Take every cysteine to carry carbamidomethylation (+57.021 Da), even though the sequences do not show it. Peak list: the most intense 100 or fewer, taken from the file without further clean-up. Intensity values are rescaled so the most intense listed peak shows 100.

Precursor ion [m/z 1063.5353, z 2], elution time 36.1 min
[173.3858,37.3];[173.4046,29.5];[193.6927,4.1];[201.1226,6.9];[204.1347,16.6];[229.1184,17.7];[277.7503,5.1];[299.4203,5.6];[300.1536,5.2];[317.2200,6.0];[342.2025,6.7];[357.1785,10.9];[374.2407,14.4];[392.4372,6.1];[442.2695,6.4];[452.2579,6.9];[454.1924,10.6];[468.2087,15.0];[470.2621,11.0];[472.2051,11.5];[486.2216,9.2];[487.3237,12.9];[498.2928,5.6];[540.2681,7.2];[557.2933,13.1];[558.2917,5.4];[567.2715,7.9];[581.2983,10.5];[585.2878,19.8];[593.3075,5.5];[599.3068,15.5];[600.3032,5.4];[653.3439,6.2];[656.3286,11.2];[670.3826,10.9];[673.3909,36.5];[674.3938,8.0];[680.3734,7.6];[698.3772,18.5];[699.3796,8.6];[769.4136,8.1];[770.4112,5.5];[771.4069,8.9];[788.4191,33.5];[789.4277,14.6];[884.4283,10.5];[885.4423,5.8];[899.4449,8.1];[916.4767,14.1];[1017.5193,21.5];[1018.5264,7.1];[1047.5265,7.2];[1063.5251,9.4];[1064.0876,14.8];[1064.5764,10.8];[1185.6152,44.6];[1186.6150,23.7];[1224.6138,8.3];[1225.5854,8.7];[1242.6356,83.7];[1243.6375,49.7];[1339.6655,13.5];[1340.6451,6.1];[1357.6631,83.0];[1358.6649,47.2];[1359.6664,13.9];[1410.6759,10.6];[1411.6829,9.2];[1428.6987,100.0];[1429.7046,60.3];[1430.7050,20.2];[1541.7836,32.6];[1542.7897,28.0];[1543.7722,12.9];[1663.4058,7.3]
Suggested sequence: VEAGDLLADGPATQN[Deamidated]GELGLGK
How sure: 99%
Modifications: deamidation on N15
Precursor mass error: +1.0 ppm
Protein match: DNA-directed RNA polymerase subunit beta (rpoB, A0A0D8FWV3)
Location: 687-708
Protein's organism: Ferrimicrobium acidiphilum
Measured neutral mass: 2125.056 Da
Order not shown by the fragments: V1-E2, P11-A12, G16-E17, G21-K22
Ion assignments: y2 +GK at 204.1347, y3 +L at 317.2200, y4 +G at 374.2407, y5 +L at 487.3237, y7 +GE at 673.3909, y8 +N[Deamidated] at 788.4191, y9 +Q at 916.4767, y10 +T at 1017.5193, y12 +PA at 1185.6152, y12++ at 593.3075, y13 +G at 1242.6356, y14 +D at 1357.6631, y15 +A at 1428.6987, y16 +L at 1541.7836, b2 +VE at 229.1184, b3 +A at 300.1536, b4 +G at 357.1785, b5 +D at 472.2051, b6 +L at 585.2878, b7 +L at 698.3772, b8 +A at 769.4136, b9 +D at 884.4283, y9-NH3 at 899.4449, y13-H2O at 1224.6138, y14-H2O at 1339.6655, y14-NH3 at 1340.6451, y15-H2O at 1410.6759, b5-H2O at 454.1924, b6-H2O at 567.2715, a2 at 201.1226, a6 at 557.2933, a7 at 670.3826, int. DLL at 342.2025, a6 M+1 at 558.2917, y7 M+1 at 674.3938, b7 M+1 at 699.3796, b8 M+1 at 770.4112, y8 M+1 at 789.4277, y10 M+1 at 1018.5264, y12 M+1 at 1186.6150, y13 M+1 at 1243.6375, y14 M+1 at 1358.6649, y14 M+2 at 1359.6664, y15-H2O M+1 at 1411.6829, y15 M+1 at 1429.7046, y15 M+2 at 1430.7050, y16 M+1 at 1542.7897

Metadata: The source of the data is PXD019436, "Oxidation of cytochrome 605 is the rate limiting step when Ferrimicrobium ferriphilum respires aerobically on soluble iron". organism=Ferrimicrobium acidiphilum DSM 19497. Sample conditions: run type: fraction series; strain: DSM 19497; material: cells; fraction: basic reverse phase fraction 06. Proteolysis: trypsin. How were the spectra acquired? On Orbitrap Fusion, using HCD.